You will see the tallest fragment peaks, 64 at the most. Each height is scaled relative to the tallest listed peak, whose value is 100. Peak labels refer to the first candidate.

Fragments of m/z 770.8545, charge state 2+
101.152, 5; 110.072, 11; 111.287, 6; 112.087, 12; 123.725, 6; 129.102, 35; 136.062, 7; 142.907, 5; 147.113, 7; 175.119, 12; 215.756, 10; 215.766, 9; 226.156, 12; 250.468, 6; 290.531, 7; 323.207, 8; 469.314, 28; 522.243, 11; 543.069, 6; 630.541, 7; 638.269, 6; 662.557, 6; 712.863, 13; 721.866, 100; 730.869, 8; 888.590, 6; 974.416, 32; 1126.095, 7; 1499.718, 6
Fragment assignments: none made
Putative peptide: no confident match
Measured neutral mass: 1539.694 Da

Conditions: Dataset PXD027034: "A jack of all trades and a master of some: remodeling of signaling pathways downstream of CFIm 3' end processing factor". The sample comes from Homo sapiens. The sample: material: cultured cells (cell line). Instrument used: Q Exactive HF.